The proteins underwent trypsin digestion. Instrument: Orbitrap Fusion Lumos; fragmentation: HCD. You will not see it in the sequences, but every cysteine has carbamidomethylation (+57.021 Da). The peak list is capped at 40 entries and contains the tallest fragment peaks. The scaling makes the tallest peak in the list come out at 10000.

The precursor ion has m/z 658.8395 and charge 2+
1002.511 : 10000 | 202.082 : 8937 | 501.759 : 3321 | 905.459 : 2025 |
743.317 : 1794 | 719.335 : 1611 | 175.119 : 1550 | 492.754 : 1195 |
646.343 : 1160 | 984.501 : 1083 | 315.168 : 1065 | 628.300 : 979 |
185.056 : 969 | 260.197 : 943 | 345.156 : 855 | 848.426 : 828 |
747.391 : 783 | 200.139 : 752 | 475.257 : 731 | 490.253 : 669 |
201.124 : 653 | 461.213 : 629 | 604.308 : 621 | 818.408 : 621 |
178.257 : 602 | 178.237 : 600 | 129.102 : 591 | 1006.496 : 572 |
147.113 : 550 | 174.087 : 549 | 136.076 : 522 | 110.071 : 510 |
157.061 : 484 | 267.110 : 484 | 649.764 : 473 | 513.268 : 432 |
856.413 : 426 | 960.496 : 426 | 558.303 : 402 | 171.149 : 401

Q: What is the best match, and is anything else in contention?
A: SNLPGTTGVDDLK (99%)

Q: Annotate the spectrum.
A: 129.102 is y1-H2O; 147.113 is y1; 174.087 is a2; 185.056 is b2-NH3; 202.082 is b2; 260.197 is y2; 315.168 is b3; 490.253 is y4; 492.754 is y10-H2O^2+; 501.759 is y10^2+; 513.268 is PGTTGV internal; 558.303 is y11^2+; 646.343 is y6; 747.391 is y7; 905.459 is y9; 984.501 is y10-H2O; 1002.511 is y10

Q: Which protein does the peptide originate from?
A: Aminodeoxyfutalosine synthase (mqnE, Q2RHE3), residues 272 to 284; number of other genes with the same peptide: 2.

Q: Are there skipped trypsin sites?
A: No missed sites.

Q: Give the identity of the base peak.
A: The peak at m/z 1002.511 is assigned to y10, which represents the last 10 residues (PGTTGVDDLK), charge 1+.

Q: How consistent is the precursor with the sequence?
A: Calculation gives m/z 658.8383, hence an error of +1.9 ppm.